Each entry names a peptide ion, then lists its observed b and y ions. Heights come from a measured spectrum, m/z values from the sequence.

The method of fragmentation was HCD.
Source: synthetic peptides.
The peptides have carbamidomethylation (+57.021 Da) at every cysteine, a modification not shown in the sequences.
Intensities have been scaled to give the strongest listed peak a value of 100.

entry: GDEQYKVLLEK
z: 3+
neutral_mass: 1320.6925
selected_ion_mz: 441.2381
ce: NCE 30
mz_array: [147.1128,173.0557,276.1554,301.1996,365.2471,389.2395,430.1569,446.7787,502.3235,575.3293,593.2202,601.3920,632.8428,729.4869,820.3835,892.5502,933.4677]
intensity_array: [85,67,50,25,8,83,18,23,100,35,9,58,37,27,5,32,5]
assignment: ["y1","b2","y2","y5++","y6++","y3","b4","y7++","y4","y9++","b5","y5","y10++","y6","b7","y7","b8"]

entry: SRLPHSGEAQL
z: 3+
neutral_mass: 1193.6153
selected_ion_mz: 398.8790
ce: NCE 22
mz_array: [132.1019,244.1404,296.1717,339.6877,357.2245,368.1985,432.7198,460.2402,468.2383,532.2676,591.3362,678.3682,935.4694]
intensity_array: [20,2,1,2,1,2,34,1,100,64,5,1,4]
assignment: ["y1","b2","b5++","b6++","b3","b7++","b8++","y4","b9++","b10++","b5","b6","b9"]

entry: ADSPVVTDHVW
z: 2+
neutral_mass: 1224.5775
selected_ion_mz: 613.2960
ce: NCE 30
mz_array: [187.0713,205.0972,274.1034,304.1656,371.1561,441.2245,470.2245,476.7480,511.2511,520.2640,556.2514,569.2930,657.2991,756.3675,855.4359,922.4265,952.4887,1021.4949,1039.5208]
intensity_array: [44,18,21,12,6,12,9,100,31,29,10,5,59,91,33,4,40,6,15]
assignment: ["b2","y1","b3","y2","b4","y3","b5","y8++","b10++","y9++","y4","b6","y5","y6","y7","b9","y8","b10","y9"]

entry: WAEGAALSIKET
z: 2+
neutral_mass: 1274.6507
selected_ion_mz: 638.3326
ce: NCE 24
mz_array: [120.0655,249.1081,258.1237,377.2031,387.1663,444.1878,490.2871,509.7744,514.2822,515.2249,545.2930,577.3192,578.8035,586.2620,690.4033,699.3461,761.4404,786.3781,832.4775,889.4989,899.4622,1018.5415,1027.5571,1089.5786,1156.5997]
intensity_array: [10,12,97,53,34,9,18,5,3,19,1,49,40,16,34,19,42,6,14,55,17,100,8,38,6]
assignment: ["y1","y2","b2","y3","b3","b4","y4","y10++","b10++","b5","y11++","y5","b11++","b6","y6","b7","y7","b8","y8","y9","b9","y10","b10","y11","b11"]

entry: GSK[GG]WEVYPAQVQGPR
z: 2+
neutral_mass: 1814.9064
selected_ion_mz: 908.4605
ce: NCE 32
mz_array: [175.1190,329.1932,387.1987,457.2518,556.3202,573.2780,684.3787,702.3206,755.4158,801.3890,852.4686,964.4523,1015.5320,1114.6003,1243.6429,1429.7223]
intensity_array: [2,7,18,5,5,9,2,7,5,13,100,7,75,40,44,34]
assignment: ["y1","y3","b3","y4","y5","b4","y6","b5","y7","b6","y8","b7","y9","y10","y11","y12"]

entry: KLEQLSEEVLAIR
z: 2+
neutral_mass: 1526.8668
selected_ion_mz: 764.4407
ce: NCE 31
mz_array: [175.1190,242.1863,288.2030,359.2401,371.2289,472.3242,499.2875,571.3926,612.3715,699.4036,700.4352,828.4462,829.4778,916.5098,957.4888,1029.5939,1056.5571,1157.6525,1169.6412,1240.6783,1286.6951,1353.7625,1399.7792]
intensity_array: [19,14,6,14,16,13,6,13,16,4,19,3,25,100,6,58,6,44,5,5,62,4,30]
assignment: ["y1","b2","y2","y3","b3","y4","b4","y5","b5","b6","y6","b7","y7","y8","b8","y9","b9","y10","b10","b11","y11","b12","y12"]